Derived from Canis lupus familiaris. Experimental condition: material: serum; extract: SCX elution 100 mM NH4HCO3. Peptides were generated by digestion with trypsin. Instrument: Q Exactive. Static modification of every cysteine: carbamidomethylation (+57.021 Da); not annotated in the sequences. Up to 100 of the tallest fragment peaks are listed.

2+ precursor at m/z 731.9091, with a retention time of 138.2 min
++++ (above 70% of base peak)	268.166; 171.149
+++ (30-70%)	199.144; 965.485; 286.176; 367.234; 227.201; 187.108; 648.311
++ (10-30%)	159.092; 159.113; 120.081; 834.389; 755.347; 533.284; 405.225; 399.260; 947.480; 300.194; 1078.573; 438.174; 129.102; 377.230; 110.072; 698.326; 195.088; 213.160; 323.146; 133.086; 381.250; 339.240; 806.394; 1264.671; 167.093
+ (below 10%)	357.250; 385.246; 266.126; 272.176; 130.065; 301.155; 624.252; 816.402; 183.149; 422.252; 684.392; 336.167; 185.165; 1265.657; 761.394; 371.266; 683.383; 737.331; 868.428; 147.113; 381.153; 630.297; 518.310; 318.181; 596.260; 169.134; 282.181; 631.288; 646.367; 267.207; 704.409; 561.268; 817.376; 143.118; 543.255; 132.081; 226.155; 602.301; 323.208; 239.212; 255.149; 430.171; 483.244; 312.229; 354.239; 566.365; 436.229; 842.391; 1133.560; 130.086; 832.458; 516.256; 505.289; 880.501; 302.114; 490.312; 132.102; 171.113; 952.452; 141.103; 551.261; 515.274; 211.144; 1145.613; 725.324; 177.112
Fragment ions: y1 +L (132.10); y2 +W (318.18); y4 +QD (561.27); y5 +H (698.33); y6 +G (755.35); y7 +I (868.43); y8 +P (965.49); y8^2 (483.24); y9 +L (1078.57); y11 +SV (1264.67); b2 +VV (199.14); b3 +S (286.18); b4 +V (385.25); y4-18 (543.26); y6-18 (737.33); y8-18 (947.48); b3-18 (268.17); b4-18 (367.23); a2 (171.15); a4 (357.25); internal-IG-28 (143.12); internal-VS-28 (159.11); internal-GH-28 (167.09); internal-IG (171.11); internal-LP-28 (183.15); internal-VL-28 (185.17); internal-VS (187.11); internal-GH (195.09); internal-LP (211.14); internal-VL (213.16); internal-HQ (266.13); internal-SVL-18 (282.18); internal-SVL (300.19); internal-DW (302.11); internal-GHQ (323.15); internal-HQD (381.15); internal-LPIG (381.25); internal-VSVL (399.26); internal-PIGH (405.23); internal-QDW (430.17); internal-IGHQ (436.23); internal-GHQD (438.17); internal-PIGHQ (533.28); internal-PIGHQD (648.31); imm H (110.07); imm W (159.09)
Candidate peptides:
  VVSVLPIGHQDWL (very strong)
PTMs: none | Elemental formula: C69H107N17O18 | Share of listed intensity explained: 72% | Bond coverage: 10 of 12 | Specificity: one end was not made by the enzyme